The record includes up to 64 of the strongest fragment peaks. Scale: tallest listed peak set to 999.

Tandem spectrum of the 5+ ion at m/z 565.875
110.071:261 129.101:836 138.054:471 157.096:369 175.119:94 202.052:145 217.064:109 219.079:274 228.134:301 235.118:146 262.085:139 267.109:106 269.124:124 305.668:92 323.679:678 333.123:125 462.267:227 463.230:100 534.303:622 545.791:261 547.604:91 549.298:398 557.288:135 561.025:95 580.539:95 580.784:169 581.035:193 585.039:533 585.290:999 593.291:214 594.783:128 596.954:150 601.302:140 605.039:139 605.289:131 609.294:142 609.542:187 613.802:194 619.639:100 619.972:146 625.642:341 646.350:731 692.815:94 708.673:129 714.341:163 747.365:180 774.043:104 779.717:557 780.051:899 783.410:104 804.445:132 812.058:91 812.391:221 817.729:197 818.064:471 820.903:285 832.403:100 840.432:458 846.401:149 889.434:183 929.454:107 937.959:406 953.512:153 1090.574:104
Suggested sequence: GVAM(ox)NPVEHPHGGGNHQHIGHPSTVSR (near certain, 99%)
Modified residues: oxidation on M4
Formula: C118H181N43O37S
From protein: Ribosomal protein RPL8 (RPL8, A0A125YV57)
Species: Toxoplasma gondii
Neutral mass: 2824.339 Da
Order taken from the database: G1-V2, E8-H9, G12-Q17, T24-S26
Annotated peaks: 175.119 [y1], 462.267 [y4], 549.298 [y5], 646.350 [y6], 323.679 [y6(2+)], 783.410 [y7], 840.432 [y8], 953.512 [y9], 1090.574 [y10], 545.791 [y10(2+)], 820.903 [y16(2+)], 547.604 [y16(3+)], 889.434 [y17(2+)], 593.291 [y17(3+)], 937.959 [y18(2+)], 625.642 [y18(3+)], 714.341 [y20(3+)], 747.365 [y21(3+)], 779.717 [y22(3+)], 817.729 [y23(3+)], 157.096 [b2], 228.134 [b3], 601.302 [y11-17(2+)], 812.391 [y16-17(2+)], 929.454 [y18-17(2+)], 129.101 [a2], 219.079 [int AM(ox)], 235.118 [int HP], 262.085 [int M(ox)N], 267.109 [int EH], 333.123 [int AM(ox)N], 463.230 [int PVEH], 110.071 [H immonium], 780.051 [y22(3+) isotope], 818.064 [y23(3+) isotope]

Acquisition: Sample origin: Toxoplasma gondii ME49. Recorded for this sample: strain: ME49; extract: in-gel tryptic digest. Enzyme: trypsin. Instrument = Orbitrap Eclipse.